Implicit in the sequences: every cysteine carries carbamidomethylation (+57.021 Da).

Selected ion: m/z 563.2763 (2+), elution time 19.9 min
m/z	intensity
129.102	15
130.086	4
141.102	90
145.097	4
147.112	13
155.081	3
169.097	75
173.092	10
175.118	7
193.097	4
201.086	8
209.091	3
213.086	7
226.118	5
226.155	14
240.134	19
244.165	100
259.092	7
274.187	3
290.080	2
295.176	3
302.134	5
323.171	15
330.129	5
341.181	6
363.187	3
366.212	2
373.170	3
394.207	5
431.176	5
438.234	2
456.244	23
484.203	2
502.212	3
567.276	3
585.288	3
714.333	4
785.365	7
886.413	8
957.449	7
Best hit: (+26.02)-AAATAEEPDPK
P(correct): 0.90
Intensity explained: 92%
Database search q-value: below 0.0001
Protein's organism: Homo sapiens
Order not shown by the fragments: A1-A2, P8-D9
Peak identities: 244.165: y2 | 141.102: a2 | 169.097: b2 | 456.244: y4 | 240.134: b3 | 323.171: b4-H2O | 129.102: y1-H2O | 226.155: y2-H2O | 147.112: y1 | 173.092: int. AT | 886.413: y8 | 201.086: int. AE | 957.449: y9 | 785.365: y7 | 213.086: int. PD | 259.092: int. EE | 341.181: b4 | 330.129: int. AEE | 394.207: b5-H2O | 302.134: int. TAE | 431.176: int. TAEE | 714.333: y6 | 130.086: y1-NH3 | 145.097: int. AT-CO | 585.288: y5 | 567.276: y5-H2O | 373.170: int. ATAE | 155.081: int. AT-H2O | 438.234: y4-H2O

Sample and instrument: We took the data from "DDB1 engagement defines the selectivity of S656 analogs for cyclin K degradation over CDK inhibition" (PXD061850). The sample was prepared from Homo sapiens. The study characterises S656, a molecular glue degrader that drives CRL4-dependent degradation of cyclin K, found in a phenotypic screen of primary acute myeloid leukemia specimens. Whole-proteome mass spectrometry compared OCI-AML5 cells treated for 5 hours with 8 µM S656 or DMSO vehicle in biological triplicate. Experimental condition: strain: OCI-AML5; material: cells. The proteins underwent trypsin digestion. The measurements used Q Exactive HF as the mass spectrometer and HCD for fragmentation.